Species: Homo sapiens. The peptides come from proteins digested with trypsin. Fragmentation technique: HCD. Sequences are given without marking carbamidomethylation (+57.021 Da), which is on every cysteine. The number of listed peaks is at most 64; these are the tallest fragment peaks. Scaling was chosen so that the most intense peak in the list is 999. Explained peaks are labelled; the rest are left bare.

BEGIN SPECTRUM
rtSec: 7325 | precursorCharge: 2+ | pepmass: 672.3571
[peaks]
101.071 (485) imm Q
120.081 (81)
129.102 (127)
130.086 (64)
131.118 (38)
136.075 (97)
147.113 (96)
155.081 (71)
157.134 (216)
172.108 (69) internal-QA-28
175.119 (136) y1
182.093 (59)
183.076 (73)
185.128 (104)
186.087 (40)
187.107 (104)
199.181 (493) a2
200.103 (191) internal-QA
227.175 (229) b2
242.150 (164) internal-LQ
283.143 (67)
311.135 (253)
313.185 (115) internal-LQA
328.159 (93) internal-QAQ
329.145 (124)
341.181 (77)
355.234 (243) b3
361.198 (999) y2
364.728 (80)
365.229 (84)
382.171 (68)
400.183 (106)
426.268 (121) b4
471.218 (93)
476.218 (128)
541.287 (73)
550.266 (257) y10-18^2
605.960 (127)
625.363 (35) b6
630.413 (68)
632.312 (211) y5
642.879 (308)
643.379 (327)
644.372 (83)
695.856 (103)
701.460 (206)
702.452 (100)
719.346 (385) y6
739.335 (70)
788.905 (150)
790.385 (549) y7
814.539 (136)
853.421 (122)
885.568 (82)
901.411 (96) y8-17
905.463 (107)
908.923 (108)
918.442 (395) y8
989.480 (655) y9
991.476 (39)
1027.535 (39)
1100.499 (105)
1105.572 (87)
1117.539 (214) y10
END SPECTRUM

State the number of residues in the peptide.
12 residues long.

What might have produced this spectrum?
LLQAQASGVDWR (very strong)